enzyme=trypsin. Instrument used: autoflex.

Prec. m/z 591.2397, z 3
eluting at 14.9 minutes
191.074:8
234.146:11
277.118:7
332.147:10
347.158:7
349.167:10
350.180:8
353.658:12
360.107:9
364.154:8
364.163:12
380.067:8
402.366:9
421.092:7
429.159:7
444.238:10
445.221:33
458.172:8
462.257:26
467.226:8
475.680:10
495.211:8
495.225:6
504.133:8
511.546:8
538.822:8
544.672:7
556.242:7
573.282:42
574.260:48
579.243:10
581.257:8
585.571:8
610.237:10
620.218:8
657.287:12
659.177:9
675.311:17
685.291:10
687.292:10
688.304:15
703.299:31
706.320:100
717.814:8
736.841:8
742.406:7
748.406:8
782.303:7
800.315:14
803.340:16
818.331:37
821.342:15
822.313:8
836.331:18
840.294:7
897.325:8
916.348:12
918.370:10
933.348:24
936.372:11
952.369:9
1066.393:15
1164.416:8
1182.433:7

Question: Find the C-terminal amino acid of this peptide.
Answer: The residue is lysine (K).

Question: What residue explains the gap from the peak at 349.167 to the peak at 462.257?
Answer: That is a gap of 113.090, so it matches leucine or isoleucine (L/I) (residue mass 113.084).

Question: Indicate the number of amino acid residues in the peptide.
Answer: The peptide is 15 residues long.

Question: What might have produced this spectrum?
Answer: EPHVEEDDDDELDSK
Probability correct: 0.99
Not ruled out: none in contention

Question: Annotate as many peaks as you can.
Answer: 234.146: y2, 349.167: y3, 462.257: y4, 706.320: y6, 353.658: y6++, 821.342: y7, 936.372: y8, 364.163: b3, 836.331: b7, 1066.393: b9, 332.147: y3-NH3, 444.238: y4-H2O, 573.282: y5-H2O, 688.304: y6-H2O, 803.340: y7-H2O, 918.370: y8-H2O, 445.221: b4-H2O, 574.260: b5-H2O, 703.299: b6-H2O, 818.331: b7-H2O, 933.348: b8-H2O, 585.571: prec-NH3+++